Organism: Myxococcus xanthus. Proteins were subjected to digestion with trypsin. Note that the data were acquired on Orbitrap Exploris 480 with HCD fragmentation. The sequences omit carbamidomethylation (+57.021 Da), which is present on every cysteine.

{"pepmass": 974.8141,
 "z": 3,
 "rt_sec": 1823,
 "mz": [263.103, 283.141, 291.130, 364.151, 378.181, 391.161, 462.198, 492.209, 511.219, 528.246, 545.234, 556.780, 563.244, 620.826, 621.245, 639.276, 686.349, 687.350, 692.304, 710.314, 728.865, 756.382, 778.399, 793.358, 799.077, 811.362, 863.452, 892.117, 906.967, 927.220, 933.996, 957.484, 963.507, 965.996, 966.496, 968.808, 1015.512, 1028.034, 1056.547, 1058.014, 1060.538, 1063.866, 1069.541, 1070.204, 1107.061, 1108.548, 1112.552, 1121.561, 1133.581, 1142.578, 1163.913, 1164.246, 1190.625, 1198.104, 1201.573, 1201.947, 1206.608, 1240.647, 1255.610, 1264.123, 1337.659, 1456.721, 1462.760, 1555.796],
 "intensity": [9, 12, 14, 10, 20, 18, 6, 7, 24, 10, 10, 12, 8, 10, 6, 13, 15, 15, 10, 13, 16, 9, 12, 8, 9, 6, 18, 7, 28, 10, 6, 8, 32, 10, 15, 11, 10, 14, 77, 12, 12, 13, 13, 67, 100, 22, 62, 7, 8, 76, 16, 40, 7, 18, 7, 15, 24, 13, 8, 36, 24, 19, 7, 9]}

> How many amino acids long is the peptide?
27 residues in total.

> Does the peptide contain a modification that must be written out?
No, none to report.

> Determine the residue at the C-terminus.
Arginine, R.

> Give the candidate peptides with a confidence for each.
1. FTFDQATGELSGLVSEKPTSAHAMIER: confident, 99%

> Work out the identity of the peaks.
- 1107.061: y21^2
- 1056.547: y20^2
- 1142.578: y22^2
- 1112.552: y10
- 1264.123: y24^2
- 963.507: y18^2
- 906.967: y17^2
- 1206.608: y23^2
- 511.219: b4
- 1337.659: y25^2
- 378.181: b3-H2O
- 1456.721: y13
- 391.161: FDQ internal
- 1198.104: y23-NH3^2
- 863.452: y16^2
- 728.865: y13^2
- 1028.034: y19^2
- 710.314: b6
- 1240.647: y11
- 639.276: b5
- 556.780: y10^2
- 778.399: y14^2
- 968.808: precursor-H2O^3
- 692.304: b6-H2O
- 620.826: y11^2
- 364.151: TFD internal
- 756.382: y6
- 263.103: FD internal
- 1555.796: y14
- 793.358: b7-H2O
- 1133.581: y22-H2O^2
- 1255.610: y24-NH3^2
- 492.209: TFDQ internal
- 811.362: b7
- 462.198: FDQA internal

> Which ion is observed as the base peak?
The ion at m/z 1107.061 is y21^2, corresponding to the last 21 residues (TGELSGLVSEKPTSAHAMIER), charge 2+.

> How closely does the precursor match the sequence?
The calculated m/z comes out at 974.8149, for an error of -0.8 ppm.

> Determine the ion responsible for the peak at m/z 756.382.
You are looking at y6 at m/z 756.382, which corresponds to the last 6 residues (HAMIER), charge 1+.

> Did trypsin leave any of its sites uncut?
It has none.